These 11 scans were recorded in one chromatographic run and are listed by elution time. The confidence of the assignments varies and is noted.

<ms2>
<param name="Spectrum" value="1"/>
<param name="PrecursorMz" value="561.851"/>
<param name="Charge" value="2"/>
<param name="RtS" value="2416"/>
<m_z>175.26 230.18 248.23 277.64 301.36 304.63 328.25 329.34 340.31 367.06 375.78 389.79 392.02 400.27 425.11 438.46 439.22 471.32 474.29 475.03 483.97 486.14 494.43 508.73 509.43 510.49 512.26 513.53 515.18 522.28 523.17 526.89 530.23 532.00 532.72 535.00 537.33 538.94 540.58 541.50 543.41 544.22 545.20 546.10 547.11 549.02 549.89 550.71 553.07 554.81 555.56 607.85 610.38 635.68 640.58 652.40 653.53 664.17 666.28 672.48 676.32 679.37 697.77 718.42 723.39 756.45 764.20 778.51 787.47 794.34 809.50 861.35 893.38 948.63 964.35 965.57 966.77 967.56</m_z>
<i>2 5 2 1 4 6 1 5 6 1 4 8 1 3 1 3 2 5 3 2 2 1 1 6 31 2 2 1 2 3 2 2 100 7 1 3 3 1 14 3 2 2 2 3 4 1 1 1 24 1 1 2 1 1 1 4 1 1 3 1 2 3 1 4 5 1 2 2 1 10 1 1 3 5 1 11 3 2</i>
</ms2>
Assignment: unidentified

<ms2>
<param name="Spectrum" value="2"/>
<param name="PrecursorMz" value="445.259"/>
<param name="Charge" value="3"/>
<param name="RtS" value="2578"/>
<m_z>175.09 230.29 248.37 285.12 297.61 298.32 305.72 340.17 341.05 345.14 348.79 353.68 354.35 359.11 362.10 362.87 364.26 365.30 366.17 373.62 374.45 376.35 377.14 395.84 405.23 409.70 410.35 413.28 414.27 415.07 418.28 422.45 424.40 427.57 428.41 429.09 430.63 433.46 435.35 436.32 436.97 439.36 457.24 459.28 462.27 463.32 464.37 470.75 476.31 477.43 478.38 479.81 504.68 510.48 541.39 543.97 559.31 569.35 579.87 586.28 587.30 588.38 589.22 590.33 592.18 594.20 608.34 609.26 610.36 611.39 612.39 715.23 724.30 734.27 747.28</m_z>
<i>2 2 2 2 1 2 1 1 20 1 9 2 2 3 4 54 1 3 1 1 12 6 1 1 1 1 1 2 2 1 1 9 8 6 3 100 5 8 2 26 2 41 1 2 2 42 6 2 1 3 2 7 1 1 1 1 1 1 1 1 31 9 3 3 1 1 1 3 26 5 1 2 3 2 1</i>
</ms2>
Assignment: (+229.16)-AGTQHFSK(+229.16), probability 65%; or another sequence or form, probability 35%
Assignments:
* 353.68 = b(5)-18^2+
* 362.87 = b(5)^2+
* 374.45 = y(4)^2+
* 376.35 = y(1)
* 436.32 = b(6)^2+
* 439.36 = p-18^3+
* 463.32 = y(2)
* 464.37 = y(2) iso1
* 470.75 = b(7)-18^2+
* 587.30 = b(4)
* 588.38 = b(4) iso1
* 610.36 = y(3)
* 611.39 = y(3) iso1
* 724.30 = b(5)

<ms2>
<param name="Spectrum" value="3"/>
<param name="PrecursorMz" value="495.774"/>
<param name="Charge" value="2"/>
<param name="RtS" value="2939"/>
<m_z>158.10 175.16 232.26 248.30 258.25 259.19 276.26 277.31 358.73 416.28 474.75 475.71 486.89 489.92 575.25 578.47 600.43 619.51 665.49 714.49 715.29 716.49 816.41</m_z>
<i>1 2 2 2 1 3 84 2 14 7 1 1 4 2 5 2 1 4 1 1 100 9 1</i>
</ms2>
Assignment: (+229.16)-ADLADTR, probability 80%; or another sequence or form, probability 20%
Assignments:
* 175.16 = y(1)
* 259.19 = y(2)-17
* 276.26 = y(2)
* 416.28 = b(2)
* 486.89 = p-18^2+
* 575.25 = y(5)
* 600.43 = b(4)
* 715.29 = b(5)

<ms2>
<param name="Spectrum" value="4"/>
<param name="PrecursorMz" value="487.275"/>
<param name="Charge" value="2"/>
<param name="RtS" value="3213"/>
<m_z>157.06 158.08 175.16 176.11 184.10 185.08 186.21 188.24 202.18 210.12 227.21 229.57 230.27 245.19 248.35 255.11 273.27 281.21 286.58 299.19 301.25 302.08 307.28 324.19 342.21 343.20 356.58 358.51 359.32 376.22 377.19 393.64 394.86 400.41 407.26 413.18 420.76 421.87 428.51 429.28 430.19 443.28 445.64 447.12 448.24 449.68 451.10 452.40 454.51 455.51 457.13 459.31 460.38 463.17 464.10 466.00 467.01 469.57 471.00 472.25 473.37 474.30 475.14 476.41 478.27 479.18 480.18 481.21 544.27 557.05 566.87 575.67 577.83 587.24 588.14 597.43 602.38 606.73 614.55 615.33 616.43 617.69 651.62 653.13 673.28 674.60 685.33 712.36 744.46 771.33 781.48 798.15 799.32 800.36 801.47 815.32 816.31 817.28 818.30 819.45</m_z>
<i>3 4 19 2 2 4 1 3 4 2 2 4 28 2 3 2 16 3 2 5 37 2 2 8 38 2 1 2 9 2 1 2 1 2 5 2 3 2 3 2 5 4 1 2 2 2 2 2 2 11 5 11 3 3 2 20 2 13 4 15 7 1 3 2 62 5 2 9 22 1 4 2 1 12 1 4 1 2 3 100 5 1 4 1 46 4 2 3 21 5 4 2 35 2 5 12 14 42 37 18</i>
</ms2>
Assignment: (+229.16)-AWGAPSR, probability 35%; or another sequence or form, probability 65%
Assignments:
* 157.06 = y(1)-18
* 158.08 = y(1)-17
* 175.16 = y(1)
* 245.19 = y(2)-17
* 273.27 = a(1)
* 301.25 = b(1)
* 342.21 = y(3)-17
* 359.32 = y(3)
* 430.19 = y(4)
* 459.31 = a(2)
* 478.27 = p-18^2+
* 544.27 = b(3)
* 587.24 = a(4)
* 597.43 = b(4)-18
* 615.33 = b(4)
* 616.43 = b(4) iso1
* 673.28 = y(6)
* 712.36 = b(5)
* 781.48 = b(6)-18
* 799.32 = b(6)
* 800.36 = b(6) iso1

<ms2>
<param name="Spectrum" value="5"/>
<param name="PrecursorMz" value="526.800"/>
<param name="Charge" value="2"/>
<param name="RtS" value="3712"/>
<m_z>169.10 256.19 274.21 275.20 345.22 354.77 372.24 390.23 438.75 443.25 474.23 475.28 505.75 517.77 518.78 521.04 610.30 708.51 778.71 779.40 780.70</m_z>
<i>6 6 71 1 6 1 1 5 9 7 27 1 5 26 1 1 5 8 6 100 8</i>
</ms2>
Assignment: (+229.16)-AAAPPAAPAS, probability 90%
Assignments:
* 256.19 = y(3)-18
* 274.21 = y(3)
* 345.22 = y(4)
* 372.24 = b(2)
* 443.25 = b(3)
* 517.77 = p-18^2+
* 610.30 = y(7)
* 708.51 = b(6)
* 779.40 = b(7)

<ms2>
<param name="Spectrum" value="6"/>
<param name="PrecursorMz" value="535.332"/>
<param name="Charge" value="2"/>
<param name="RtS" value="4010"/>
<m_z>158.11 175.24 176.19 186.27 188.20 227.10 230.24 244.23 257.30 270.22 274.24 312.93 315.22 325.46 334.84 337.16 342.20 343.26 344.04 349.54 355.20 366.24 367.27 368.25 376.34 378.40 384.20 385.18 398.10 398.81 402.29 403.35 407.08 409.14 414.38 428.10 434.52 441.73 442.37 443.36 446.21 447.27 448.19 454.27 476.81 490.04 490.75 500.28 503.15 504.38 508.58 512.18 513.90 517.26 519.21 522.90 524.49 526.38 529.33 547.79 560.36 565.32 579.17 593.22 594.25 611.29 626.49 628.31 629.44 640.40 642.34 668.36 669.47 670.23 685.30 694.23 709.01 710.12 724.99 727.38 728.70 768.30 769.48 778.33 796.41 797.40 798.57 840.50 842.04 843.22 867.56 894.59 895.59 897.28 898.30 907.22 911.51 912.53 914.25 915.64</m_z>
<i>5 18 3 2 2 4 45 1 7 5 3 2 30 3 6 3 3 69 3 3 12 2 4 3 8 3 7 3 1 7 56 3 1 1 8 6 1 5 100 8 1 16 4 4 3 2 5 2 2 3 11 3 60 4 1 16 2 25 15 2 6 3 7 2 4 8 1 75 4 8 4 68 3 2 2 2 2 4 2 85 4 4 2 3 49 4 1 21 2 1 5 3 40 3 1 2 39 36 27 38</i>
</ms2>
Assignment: (+229.16)-IVPEQVR, probability 75%; or another sequence or form, probability 25%
Assignments:
* 158.11 = y(1)-17
* 175.24 = y(1)
* 274.24 = y(2)
* 315.22 = a(1)
* 343.26 = b(1)
* 355.20 = y(6)-18^2+
* 384.20 = y(3)-18
* 402.29 = y(3)
* 403.35 = y(3) iso1
* 414.38 = a(2)
* 442.37 = b(2)
* 443.36 = b(2) iso1
* 526.38 = p-18^2+
* 611.29 = y(5)-17
* 628.31 = y(5)
* 629.44 = y(5) iso1
* 640.40 = a(4)
* 668.36 = b(4)
* 669.47 = b(4) iso1
* 727.38 = y(6)
* 796.41 = b(5)
* 797.40 = b(5) iso1
* 867.56 = a(6)
* 895.59 = b(6)

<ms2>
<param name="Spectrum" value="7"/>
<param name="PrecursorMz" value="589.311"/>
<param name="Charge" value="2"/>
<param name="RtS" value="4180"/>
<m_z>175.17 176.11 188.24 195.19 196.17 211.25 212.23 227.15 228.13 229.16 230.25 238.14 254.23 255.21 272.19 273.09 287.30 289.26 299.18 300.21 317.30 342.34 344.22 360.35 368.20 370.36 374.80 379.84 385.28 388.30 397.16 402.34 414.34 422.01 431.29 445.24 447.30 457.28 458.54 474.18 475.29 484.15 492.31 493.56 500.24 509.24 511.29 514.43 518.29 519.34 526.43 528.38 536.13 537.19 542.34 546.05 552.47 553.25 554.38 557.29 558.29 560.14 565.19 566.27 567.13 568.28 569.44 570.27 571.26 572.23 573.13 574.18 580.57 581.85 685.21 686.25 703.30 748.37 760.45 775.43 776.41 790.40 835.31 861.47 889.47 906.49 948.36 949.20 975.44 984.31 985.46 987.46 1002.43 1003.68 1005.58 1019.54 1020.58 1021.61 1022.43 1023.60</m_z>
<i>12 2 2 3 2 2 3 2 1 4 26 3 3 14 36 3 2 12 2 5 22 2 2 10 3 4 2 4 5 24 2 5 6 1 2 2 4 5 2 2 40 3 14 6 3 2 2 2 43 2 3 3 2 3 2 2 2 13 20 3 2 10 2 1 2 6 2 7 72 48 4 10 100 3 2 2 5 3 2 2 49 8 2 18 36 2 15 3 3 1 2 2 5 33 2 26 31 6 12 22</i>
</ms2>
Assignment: (+229.16)-SASDWINR, probability 85%; or another sequence or form, probability 15%
Assignments:
* 175.17 = y(1)
* 272.19 = y(2)-17
* 289.26 = a(1) or y(2)
* 317.30 = b(1)
* 360.35 = a(2)
* 370.36 = b(2)-18
* 385.28 = y(3)-17
* 388.30 = b(2)
* 402.34 = y(3)
* 447.30 = a(3)
* 457.28 = b(3)-18
* 475.29 = b(3)
* 580.57 = p-18^2+
* 703.30 = y(5)
* 776.41 = b(5)
* 790.40 = y(6)
* 861.47 = y(7)
* 889.47 = b(6)
* 1003.68 = b(7)

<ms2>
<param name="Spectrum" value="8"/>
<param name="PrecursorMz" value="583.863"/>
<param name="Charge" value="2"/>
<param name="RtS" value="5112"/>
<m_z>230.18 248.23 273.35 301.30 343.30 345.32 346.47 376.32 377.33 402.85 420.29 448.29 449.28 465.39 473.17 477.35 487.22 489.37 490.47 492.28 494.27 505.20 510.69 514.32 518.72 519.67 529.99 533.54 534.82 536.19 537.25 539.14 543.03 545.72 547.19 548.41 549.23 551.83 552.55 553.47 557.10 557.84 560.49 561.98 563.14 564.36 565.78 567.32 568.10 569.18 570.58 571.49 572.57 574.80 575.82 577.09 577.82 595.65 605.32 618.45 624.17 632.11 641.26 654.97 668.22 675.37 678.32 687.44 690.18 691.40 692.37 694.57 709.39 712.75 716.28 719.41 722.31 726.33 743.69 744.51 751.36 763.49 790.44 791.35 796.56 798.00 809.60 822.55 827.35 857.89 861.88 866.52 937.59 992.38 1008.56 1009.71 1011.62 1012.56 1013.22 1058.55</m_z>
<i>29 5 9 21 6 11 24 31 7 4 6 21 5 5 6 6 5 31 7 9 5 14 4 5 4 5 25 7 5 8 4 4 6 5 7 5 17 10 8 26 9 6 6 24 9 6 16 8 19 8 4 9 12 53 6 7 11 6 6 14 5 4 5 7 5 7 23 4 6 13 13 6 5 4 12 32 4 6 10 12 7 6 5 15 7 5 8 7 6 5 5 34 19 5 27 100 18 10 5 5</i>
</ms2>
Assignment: unassigned

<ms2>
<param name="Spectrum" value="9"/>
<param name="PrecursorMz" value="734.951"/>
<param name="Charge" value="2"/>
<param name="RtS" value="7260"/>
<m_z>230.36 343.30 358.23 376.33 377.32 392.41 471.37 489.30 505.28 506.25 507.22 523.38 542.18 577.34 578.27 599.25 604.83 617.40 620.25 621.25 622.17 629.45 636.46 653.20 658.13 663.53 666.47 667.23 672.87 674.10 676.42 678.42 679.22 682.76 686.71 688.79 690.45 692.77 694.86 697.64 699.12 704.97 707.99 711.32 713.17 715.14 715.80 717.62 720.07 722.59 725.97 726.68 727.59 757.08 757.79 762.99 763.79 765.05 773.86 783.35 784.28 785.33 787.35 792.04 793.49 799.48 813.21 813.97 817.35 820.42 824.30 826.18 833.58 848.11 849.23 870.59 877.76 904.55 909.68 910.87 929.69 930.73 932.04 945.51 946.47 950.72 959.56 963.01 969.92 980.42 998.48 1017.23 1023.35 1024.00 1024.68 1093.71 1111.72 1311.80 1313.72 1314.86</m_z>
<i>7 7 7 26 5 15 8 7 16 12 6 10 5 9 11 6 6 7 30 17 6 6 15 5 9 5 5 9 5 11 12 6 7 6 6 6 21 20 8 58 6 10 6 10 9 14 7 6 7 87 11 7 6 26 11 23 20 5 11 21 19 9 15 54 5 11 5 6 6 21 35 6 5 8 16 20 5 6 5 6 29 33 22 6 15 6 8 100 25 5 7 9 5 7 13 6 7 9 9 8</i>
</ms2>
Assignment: (+229.16)-QQLSLFFK(+229.16), probability 45%; or another sequence or form, probability 55%
Assignments:
* 376.33 = y(1)
* 377.32 = y(1) iso1
* 392.41 = y(4)^2+
* 505.28 = y(2)-18
* 523.38 = y(2)
* 599.25 = b(3)
* 725.97 = p-18^2+
* 783.35 = y(4)
* 799.48 = b(5)
* 870.59 = y(5)
* 946.47 = b(6)
* 1111.72 = y(7)

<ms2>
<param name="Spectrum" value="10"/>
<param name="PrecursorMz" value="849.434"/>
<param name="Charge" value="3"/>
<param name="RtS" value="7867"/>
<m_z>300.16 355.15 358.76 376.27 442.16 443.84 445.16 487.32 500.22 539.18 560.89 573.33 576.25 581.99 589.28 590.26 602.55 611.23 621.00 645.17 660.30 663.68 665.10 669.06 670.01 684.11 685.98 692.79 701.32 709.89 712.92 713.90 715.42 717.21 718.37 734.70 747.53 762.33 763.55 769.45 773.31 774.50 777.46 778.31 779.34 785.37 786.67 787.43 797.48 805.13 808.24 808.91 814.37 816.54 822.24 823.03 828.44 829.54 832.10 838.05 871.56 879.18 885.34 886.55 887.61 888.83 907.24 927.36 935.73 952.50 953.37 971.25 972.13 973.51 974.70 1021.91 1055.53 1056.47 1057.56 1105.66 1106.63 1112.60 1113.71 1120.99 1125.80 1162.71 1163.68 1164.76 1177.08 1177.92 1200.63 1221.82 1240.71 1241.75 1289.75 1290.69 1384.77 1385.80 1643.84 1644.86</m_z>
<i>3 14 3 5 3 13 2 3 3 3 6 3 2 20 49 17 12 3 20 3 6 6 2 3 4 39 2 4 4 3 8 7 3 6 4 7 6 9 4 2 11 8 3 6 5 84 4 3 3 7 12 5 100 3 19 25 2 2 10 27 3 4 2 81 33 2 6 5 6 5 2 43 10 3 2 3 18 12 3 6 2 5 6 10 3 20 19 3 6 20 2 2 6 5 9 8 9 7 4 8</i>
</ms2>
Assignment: (+229.16)-ALSTC(+57.02)PGGFTYPIFNDAEK(+229.16), probability 75%; or another sequence or form, probability 25%
Assignments:
* 376.27 = y(1)
* 560.89 = b(9)^2+
* 576.25 = y(3)
* 581.99 = y(8)^2+
* 602.55 = b(4) or b(10)-18^2+
* 684.11 = b(11)-18^2+
* 762.33 = b(5)
* 871.56 = b(14)^2+
* 952.50 = y(6)
* 953.37 = y(6) iso1
* 973.51 = b(8)
* 1162.71 = y(8)
* 1384.77 = b(11)
* 1385.80 = b(11) iso1

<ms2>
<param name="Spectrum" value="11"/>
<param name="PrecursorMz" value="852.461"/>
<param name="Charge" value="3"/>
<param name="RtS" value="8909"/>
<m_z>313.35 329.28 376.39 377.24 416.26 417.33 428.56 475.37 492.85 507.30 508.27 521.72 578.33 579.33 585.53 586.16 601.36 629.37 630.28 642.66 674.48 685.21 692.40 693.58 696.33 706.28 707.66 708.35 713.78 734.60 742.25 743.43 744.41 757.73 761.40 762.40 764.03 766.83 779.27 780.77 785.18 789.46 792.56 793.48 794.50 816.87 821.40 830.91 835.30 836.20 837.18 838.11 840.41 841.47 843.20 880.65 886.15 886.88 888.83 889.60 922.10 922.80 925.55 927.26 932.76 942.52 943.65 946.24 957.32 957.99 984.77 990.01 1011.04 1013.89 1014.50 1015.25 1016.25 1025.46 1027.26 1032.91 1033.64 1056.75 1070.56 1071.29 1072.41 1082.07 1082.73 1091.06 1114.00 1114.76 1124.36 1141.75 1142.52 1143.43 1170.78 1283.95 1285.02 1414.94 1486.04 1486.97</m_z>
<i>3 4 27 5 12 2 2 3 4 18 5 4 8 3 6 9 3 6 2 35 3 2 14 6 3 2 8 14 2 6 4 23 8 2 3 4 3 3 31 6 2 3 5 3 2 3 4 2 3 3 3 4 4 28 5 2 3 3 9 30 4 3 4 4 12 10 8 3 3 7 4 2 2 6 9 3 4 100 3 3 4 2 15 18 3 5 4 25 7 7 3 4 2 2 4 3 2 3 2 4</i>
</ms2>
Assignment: no peptide assigned

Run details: Taxonomy: Paratrimastix pyriformis. The sample: material: cells; tmt channels: differential centrifugation subcellular fractions (LOPIT). The proteins had been digested by trypsin. Data were collected with CID fragmentation on Orbitrap Fusion. Expect fragment mass errors of up to 0.5 m/z.